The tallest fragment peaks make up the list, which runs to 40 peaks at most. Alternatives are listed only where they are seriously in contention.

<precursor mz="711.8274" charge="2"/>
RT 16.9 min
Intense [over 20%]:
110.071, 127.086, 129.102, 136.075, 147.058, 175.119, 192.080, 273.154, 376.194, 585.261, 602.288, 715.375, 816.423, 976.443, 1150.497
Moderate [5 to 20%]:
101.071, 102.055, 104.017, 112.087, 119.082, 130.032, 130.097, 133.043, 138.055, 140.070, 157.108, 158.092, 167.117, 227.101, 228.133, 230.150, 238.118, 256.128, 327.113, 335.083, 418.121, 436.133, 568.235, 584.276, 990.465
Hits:
1. GTKC[Carbamidomethyl]C[Carbamidomethyl]TLPESNR	0.99
Molecular formula: C55H95N19O21S2
Precursor error: +0.8 ppm
Matched intensity: 40%
Protein match: Albumin (ALB, A0A6I9IHM8)
Neutral mass: 1421.640 Da
Termini: one end was not made by the enzyme
Peak assignments: y(1) (175.119) | y(3) (376.194) | y(5) (602.288) | y(6) (715.375) | y(7) (816.423) | y(8) (976.443) | y(1)-H2O (157.108) | y(1)-NH3 (158.092) | y(5)-H2O (584.276) | y(5)-NH3 (585.261) | E immonium (102.055) | R-NH3 immonium (112.087) | C(cam) immonium (133.043)

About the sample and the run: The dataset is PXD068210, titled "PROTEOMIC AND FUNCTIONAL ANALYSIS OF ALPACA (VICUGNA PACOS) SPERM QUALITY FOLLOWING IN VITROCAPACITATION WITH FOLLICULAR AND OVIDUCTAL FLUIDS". The sample material stems from Vicugna pacos. Experimental condition: material: follicular fluid; time: preovulatory (7-9 mm follicles). For digestion, trypsin was used. Mass spectrometer Q Exactive, fragmentation HCD.